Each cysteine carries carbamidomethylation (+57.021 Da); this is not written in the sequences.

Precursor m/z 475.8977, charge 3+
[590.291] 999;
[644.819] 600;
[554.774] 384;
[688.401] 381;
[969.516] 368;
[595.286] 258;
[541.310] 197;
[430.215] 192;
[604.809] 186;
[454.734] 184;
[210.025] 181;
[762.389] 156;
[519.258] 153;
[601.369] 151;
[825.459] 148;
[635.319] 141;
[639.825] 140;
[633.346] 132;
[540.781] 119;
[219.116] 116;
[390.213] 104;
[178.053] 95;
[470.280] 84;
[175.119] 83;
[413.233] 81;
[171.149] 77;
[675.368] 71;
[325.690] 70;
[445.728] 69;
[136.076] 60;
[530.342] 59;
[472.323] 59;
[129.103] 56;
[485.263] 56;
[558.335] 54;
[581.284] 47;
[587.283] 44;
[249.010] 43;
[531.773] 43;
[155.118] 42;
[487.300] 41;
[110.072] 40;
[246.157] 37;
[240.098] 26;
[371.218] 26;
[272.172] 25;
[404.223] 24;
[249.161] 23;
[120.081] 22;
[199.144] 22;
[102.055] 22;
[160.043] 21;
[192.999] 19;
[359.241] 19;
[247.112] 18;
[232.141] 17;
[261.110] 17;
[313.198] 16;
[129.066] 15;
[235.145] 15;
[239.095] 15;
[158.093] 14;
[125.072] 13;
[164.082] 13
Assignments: 102.06 -> Imm-E, 136.08 -> Imm-Y, 158.09 -> y(1)-NH3+, 175.12 -> y(1)+, 219.12 -> a(2)+, 232.14 -> y(2)+, 247.11 -> b(2)+, 313.20 -> int. VRG, 325.69 -> y(5)++, 371.22 -> y(3)-NH3+, 390.21 -> y(6)++, 445.73 -> y(7)-H2O++, 454.73 -> y(7)++, 470.28 -> y(4)-NH3+, 519.26 -> y(8)++, 554.77 -> y(9)++, 581.28 -> y(10)-H2O++, 590.29 -> y(10)++, 633.35 -> y(5)-NH3+, 639.83 -> y(11)++, 762.39 -> y(6)-NH3+
Top hit: M(ox)VAAEEEYVRGR [99%]
Precursor error: -0.4 ppm
Intensity explained: 41%
Backbone bonds with an ion: 9 of 11
Protein match: Uncharacterized protein (CHLRE_10g444800v5, A8IHW6)
Observed mass: 1424.671 Da
Order not fixed by the main ion series: Y8-R10

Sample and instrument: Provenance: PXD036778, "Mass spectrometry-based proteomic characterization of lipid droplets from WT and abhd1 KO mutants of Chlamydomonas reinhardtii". Biological source: Chlamydomonas reinhardtii. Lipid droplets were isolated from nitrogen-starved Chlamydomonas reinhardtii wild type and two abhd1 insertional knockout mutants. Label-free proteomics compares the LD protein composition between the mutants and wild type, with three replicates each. Recorded for this sample: material: isolated lipid droplets; treatment: nitrogen starvation; genotype: abhd1-1 knockout. Protein cleavage by trypsin. The data come from Q Exactive HF.